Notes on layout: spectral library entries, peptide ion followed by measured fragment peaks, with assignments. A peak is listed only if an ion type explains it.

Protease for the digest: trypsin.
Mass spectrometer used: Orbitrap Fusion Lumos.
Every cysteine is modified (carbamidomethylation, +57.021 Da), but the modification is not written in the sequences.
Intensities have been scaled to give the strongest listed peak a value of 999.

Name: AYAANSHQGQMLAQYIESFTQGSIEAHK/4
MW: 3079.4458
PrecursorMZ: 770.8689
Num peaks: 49
101.071 82 imm(Q)
104.052 57 imm(M)
110.071 67 imm(H)
120.081 168 imm(F)
136.075 999 imm(Y)
147.112 51 y1+
200.102 126 int AQ
207.112 939 a2+
209.103 40 int AH
217.082 51 int ES
217.136 54 int ML-CO
230.113 35 int TQ
235.107 477 b2+
243.133 66 int IE
245.130 35 int ML
249.159 119 int YI-CO
266.161 62 y2-H2O+
277.152 74 int YI
284.170 148 y2+
292.129 59 int QY
306.144 173 b3+
313.186 43 int LAQ
355.208 116 y3+
363.165 75 int AQY
406.198 38 int YIE
484.250 140 y4+
597.338 55 y5+
602.798 36 y11++
658.812 38 y12-NH3++
684.372 68 y6+
741.388 429 y7+
843.375 41 b8+
852.418 197 y8-NH3+
869.443 117 y8+
970.492 446 y9+
1028.455 260 b10+
1117.557 201 y10+
1159.491 270 b11+
1204.595 387 y11+
1244.574 46 a12+
1272.567 74 b12+
1315.632 71 y12-H2O+
1316.610 70 y12-NH3+
1333.633 408 y12+
1446.707 169 y13+
1540.734 136 parent++
1609.780 115 y14+
1719.812 100 y15-H2O+
1808.862 72 y16+
How sure: very high

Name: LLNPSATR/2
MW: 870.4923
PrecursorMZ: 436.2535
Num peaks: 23
158.092 14 y1-NH3+
175.119 83 y1+
184.107 12 int NP-CO
199.180 492 a2+
212.103 15 int NP
227.175 196 b2+
228.134 43 int LN
259.139 23 y2-NH3+
276.166 27 y2+
314.161 12 y6-H2O++
314.656 15 y6-NH3++
324.192 11 b3-NH3+
330.177 14 y3-NH3+
341.217 28 b3+
347.203 39 y3+
434.234 112 y4+
513.279 31 y5-H2O+
514.264 59 y5-NH3+
531.287 999 y5+
627.321 34 y6-H2O+
628.304 72 y6-NH3+
645.330 733 y6+
758.413 113 y7+
How sure: very high

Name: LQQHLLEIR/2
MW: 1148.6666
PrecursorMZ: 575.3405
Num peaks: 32
101.070 74 imm(Q)
110.071 94 imm(H)
175.118 196 y1+
214.152 21 a2+
225.122 137 b2-NH3+
238.128 22 int QH-CO
242.149 317 b2+
251.150 49 int HL
257.125 42 int QQ
266.126 36 int QH
288.202 498 y2+
370.208 66 b3+
379.209 30 int QHL
445.763 206 y7-H2O++
454.770 29 y7++
479.272 55 a4+
490.242 28 b4-NH3+
507.266 97 b4+
509.793 203 y8-H2O++
518.796 55 y8++
530.328 394 y4+
592.357 34 a5+
620.351 66 b5+
643.412 588 y5+
733.434 38 b6+
763.448 25 y6-NH3+
780.470 999 y6+
862.476 126 b7+
890.514 46 y7-H2O+
891.506 374 y7-NH3+
908.527 898 y7+
1019.564 415 y8-NH3+
How sure: very high

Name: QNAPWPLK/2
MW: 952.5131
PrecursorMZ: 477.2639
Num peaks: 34
101.071 84 a1+
129.102 114 y1-H2O+
130.086 163 y1-NH3+
141.102 11 int AP-CO
147.113 313 y1+
159.091 29 imm(W)
169.097 16 int AP
183.149 135 int PL-CO
211.144 113 int PL
215.112 11 a2+
225.097 103 b2-H2O+
226.082 246 b2-NH3+
242.186 20 y2-H2O+
243.108 80 b2+
256.144 149 int PW-CO
260.196 115 y2+
284.139 187 int PW
296.135 97 b3-H2O+
297.117 71 b3-NH3+
314.145 52 b3+
339.238 38 y3-H2O+
357.249 999 y3+
381.192 48 int PWP
393.183 22 b4-H2O+
394.173 30 b4-NH3+
526.303 26 y4-NH3+
543.328 209 y4+
579.263 312 b5-H2O+
640.380 551 y5+
676.322 19 b6-H2O+
711.422 166 y6+
789.403 53 b7-H2O+
808.437 17 y7-NH3+
825.459 67 y7+
How sure: very high